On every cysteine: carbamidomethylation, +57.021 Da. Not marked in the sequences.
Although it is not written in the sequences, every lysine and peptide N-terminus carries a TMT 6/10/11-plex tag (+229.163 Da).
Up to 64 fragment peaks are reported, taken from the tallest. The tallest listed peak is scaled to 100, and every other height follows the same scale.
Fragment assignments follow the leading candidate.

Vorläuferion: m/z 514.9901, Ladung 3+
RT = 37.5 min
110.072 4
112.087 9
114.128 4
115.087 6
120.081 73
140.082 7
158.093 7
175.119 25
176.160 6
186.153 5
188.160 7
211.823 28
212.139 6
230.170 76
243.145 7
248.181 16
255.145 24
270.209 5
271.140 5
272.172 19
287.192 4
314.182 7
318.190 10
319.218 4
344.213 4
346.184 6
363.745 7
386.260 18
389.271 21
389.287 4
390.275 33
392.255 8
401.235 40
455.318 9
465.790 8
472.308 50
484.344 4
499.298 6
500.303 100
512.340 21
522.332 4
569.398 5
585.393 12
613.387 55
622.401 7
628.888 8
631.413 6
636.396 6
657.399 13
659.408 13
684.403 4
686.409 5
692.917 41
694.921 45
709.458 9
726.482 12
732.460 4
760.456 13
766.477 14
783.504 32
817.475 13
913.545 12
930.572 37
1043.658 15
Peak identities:
| m/z | ion |
|---|---|
| 112.087 | imm R-NH3 |
| 120.081 | imm F |
| 158.093 | y1-NH3 |
| 175.119 | y1 |
| 230.170 | whole tag |
| 255.145 | y2-NH3 |
| 272.172 | y2 |
| 287.192 | b1 |
| 344.213 | b2 |
| 363.745 | y4^2+ |
| 392.255 | y5^2+ |
| 401.235 | b3 |
| 455.318 | internal PK |
| 465.790 | y6^2+ |
| 472.308 | a4 |
| 500.303 | b4 |
| 512.340 | internal GPK |
| 522.332 | y7^2+ |
| 585.393 | a5 |
| 613.387 | b5 |
| 628.888 | y10^2+ |
| 636.396 | b9^2+ |
| 659.408 | internal FGPK |
| 709.458 | y4-NH3 |
| 726.482 | y4 |
| 732.460 | a6 |
| 760.456 | b6 |
| 766.477 | y5-NH3 |
| 783.504 | y5 |
| 817.475 | b7 |
| 913.545 | y6-NH3 |
| 930.572 | y6 |
| 1043.658 | y7 |
Best hit: GGGVIFGPKPR
Estimated confidence: 0.99
Close rivals: none
PTMs: only the fixed ones; Formula: C66[13C]8H121N17[15N]2O16; Monoisotopic mass: 1541.9448 Da; Error: +2.4 ppm; Cleavages seen: 9 of 10; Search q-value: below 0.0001; Protein's organism: Synechococcus elongatus; Order taken from the database: P8-K9

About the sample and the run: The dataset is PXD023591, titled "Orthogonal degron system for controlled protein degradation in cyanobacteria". The origin of the sample is Synechococcus elongatus PCC 7942 = FACHB-805. Peptides were generated by digestion with trypsin.